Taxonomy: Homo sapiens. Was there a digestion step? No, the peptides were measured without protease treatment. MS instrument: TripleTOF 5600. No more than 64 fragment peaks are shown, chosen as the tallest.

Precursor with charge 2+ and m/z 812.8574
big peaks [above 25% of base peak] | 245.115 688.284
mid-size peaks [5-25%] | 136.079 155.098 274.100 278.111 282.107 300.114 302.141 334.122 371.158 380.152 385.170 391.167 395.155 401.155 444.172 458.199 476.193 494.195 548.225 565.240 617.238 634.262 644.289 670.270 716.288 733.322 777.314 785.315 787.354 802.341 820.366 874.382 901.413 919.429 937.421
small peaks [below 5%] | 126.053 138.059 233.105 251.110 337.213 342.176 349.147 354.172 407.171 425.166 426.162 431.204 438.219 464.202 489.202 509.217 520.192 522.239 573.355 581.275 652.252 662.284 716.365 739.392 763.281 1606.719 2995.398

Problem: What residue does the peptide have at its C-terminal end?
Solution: Glutamate, symbol E.

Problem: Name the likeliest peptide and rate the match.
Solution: TDYNASVSVPDSSGPE
Confidence in the match: 0.99

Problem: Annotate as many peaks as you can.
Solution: 136.079 = imm Y, 245.115 = y2, 278.111 = internal YN, 302.141 = y3, 371.158 = y4-H2O, 380.152 = b3, 444.172 = internal PDSSG, 458.199 = y5-H2O, 476.193 = y5, 494.195 = b4, 548.225 = b5-NH3, 565.240 = b5, 634.262 = b6-H2O, 652.252 = b6, 670.270 = y7-H2O, 688.284 = y7, 733.322 = b7-H2O, 787.354 = y8, 820.366 = b8-H2O, 874.382 = y9, 919.429 = b9-H2O, 937.421 = b9